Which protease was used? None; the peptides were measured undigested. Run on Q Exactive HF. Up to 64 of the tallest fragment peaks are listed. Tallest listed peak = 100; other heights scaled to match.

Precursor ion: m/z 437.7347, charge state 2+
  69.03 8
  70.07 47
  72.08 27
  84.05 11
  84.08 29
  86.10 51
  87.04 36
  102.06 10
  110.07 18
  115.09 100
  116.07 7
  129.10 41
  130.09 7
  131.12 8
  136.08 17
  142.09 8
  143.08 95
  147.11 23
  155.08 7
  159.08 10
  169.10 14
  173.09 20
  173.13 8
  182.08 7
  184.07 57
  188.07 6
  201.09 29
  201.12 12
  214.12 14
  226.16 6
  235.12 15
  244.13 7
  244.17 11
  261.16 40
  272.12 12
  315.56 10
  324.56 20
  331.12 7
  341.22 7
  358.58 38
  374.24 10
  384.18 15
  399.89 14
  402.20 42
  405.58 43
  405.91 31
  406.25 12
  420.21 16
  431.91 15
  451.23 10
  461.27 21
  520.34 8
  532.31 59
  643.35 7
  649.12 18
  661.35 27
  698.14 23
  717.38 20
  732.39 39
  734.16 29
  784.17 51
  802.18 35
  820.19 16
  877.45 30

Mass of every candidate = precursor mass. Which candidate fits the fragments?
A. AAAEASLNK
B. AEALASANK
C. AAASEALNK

Candidate A: AAAEASLNK.

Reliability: very strong
Ion assignments:
ion	m/z
Imm-E-H2O	84.05
Imm-K-NH3	84.08
Imm-L/I	86.10
Imm-E	102.06
a2+	115.09
y1-H2O+	129.10
y1-NH3+	130.09
b2+	143.08
y1+	147.11
b3+	214.12
y2-NH3+	244.13
y2+	261.16
AAE internal	272.12
y3+	374.24
y4+	461.27
y5+	532.31
y6-H2O+	643.35
y6+	661.35
y7+	732.39